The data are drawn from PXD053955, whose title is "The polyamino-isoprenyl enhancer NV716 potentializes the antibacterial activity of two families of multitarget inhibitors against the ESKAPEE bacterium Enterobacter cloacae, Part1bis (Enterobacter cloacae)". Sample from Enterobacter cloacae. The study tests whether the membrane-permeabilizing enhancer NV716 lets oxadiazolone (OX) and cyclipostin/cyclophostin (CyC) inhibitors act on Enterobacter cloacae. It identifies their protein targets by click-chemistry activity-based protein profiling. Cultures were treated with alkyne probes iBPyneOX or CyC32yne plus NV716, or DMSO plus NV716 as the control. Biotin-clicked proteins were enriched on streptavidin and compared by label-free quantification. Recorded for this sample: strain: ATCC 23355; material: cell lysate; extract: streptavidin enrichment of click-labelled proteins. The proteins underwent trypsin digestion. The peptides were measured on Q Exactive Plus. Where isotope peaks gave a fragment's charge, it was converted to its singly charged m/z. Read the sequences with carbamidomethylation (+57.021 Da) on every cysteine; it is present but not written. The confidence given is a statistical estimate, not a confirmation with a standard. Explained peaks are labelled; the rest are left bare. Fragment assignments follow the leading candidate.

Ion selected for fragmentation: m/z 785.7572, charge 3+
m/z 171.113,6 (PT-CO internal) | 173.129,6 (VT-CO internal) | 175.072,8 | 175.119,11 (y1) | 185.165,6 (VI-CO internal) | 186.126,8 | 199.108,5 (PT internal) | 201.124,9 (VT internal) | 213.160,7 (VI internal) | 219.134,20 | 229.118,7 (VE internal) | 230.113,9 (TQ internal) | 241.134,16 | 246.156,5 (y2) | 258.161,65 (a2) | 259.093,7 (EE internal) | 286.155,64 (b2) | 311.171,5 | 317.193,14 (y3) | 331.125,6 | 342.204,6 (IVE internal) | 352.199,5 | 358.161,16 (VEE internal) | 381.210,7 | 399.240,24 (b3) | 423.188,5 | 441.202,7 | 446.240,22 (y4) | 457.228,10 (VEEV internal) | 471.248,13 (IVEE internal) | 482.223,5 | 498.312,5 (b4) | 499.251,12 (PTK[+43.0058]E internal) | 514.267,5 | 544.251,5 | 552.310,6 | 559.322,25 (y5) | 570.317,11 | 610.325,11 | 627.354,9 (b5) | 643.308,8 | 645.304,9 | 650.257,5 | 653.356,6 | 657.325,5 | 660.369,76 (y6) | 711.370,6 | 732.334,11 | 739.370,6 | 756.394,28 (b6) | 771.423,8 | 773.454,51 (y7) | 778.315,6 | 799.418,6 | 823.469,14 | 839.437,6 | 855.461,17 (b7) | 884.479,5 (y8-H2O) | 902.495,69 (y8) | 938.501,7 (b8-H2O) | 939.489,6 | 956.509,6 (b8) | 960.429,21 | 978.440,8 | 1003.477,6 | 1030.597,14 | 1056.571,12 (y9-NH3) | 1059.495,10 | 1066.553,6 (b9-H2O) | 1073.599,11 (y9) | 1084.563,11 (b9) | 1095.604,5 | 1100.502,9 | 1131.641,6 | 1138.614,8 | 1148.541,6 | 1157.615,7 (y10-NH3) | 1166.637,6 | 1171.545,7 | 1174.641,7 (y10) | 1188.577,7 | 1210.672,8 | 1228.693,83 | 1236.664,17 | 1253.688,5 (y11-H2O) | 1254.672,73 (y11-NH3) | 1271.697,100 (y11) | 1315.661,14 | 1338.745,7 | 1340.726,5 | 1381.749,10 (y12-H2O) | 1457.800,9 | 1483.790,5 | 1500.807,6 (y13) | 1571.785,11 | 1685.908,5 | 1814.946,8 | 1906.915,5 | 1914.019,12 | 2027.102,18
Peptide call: WVIVEEVTQPTK[+43.0058]EITLEAAR
Conf.: 90%
Formula: C105H171N27O34 | Theoretical neutral mass: 2354.2482 Da | Precursor error: +0.7 ppm | Backbone bonds with an ion: 18 of 19 | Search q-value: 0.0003 | Neutral mass: 2354.250 Da